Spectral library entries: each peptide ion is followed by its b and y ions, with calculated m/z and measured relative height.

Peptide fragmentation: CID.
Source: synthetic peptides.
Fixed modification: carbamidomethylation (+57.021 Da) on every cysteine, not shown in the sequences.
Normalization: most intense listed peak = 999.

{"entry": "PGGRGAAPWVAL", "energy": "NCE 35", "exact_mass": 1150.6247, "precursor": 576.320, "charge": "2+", "data": [[1020.537, 30, "b11+"], [949.500, 150, "b10+"], [850.432, 160, "b9+"], [727.414, 20, "y7+"], [664.353, 20, "b8+"], [656.377, 20, "y6+"], [585.340, 70, "y5+"], [567.300, 310, "b7+"], [527.793, 20, "y11++"], [510.772, 999, "b11++"], [499.283, 20, "y10++"], [496.263, 30, "b6+"], [488.287, 30, "y4+"], [475.254, 809, "b10++"], [425.720, 440, "b9++"], [332.680, 20, "b8++"], [302.207, 20, "y3+"], [284.154, 50, "b7++"], [203.139, 30, "y2+"]]}

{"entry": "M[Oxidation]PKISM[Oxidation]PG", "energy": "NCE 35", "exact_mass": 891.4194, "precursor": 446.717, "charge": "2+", "data": [[745.391, 50, "y7+"], [720.342, 999, "b6+"], [648.339, 30, "y6+"], [573.307, 40, "b5+"], [520.244, 20, "y5+"], [486.274, 40, "b4+"], [409.201, 70, "b7++"], [407.159, 40, "y4+"], [373.190, 60, "b3+"], [360.675, 60, "b6++"], [320.127, 50, "y3+"], [245.095, 20, "b2+"], [173.092, 659, "y2+"]]}

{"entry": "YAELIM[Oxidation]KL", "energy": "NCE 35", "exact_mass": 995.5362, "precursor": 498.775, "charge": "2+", "data": [[865.449, 200, "b7+"], [833.480, 130, "y7+"], [762.443, 999, "y6+"], [737.354, 170, "b6+"], [633.400, 450, "y5+"], [590.318, 150, "b5+"], [520.316, 490, "y4+"], [477.234, 320, "b4+"], [433.228, 260, "b7++"], [417.244, 10, "y7++"], [407.232, 350, "y3+"], [381.725, 30, "y6++"], [364.150, 320, "b3+"], [260.662, 30, "y4++"], [260.197, 150, "y2+"], [235.108, 500, "b2+"]]}

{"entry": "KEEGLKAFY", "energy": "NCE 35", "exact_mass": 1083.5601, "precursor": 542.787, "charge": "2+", "data": [[956.472, 829, "y8+"], [903.493, 300, "b8+"], [827.430, 569, "y7+"], [756.425, 490, "b7+"], [698.387, 350, "y6+"], [685.388, 629, "b6+"], [641.366, 80, "y5+"], [557.293, 460, "b5+"], [528.282, 380, "y4+"], [478.740, 170, "y8++"], [452.250, 999, "b8++"], [444.209, 90, "b4+"], [414.219, 20, "y7++"], [400.187, 70, "y3+"], [387.187, 130, "b3+"], [378.716, 70, "b7++"], [343.198, 20, "b6++"], [329.150, 579, "y2+"], [279.150, 20, "b5++"], [258.145, 100, "b2+"], [222.608, 70, "b4++"], [182.081, 240, "y1+"]]}

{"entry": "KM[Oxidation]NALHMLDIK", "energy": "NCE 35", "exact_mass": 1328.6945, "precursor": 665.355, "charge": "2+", "data": [[1201.607, 146, "y10+"], [1183.596, 244, "b10+"], [1070.512, 999, "b9+"], [1054.571, 268, "y9+"], [955.485, 97, "b8+"], [940.528, 268, "y8+"], [869.491, 244, "y7+"], [842.401, 97, "b7+"], [756.407, 219, "y6+"], [711.361, 146, "b6+"], [619.348, 268, "y5+"], [601.307, 926, "y10++"], [592.302, 366, "b10++"], [574.302, 171, "b5+"], [535.760, 292, "b9++"], [527.789, 146, "y9++"], [488.308, 97, "y4+"], [478.246, 24, "b8++"], [461.218, 97, "b4+"], [435.249, 49, "y7++"], [390.181, 122, "b3+"], [375.224, 97, "y3+"], [356.184, 24, "b6++"], [310.178, 24, "y5++"], [276.138, 73, "b2+"], [260.197, 536, "y2+"]]}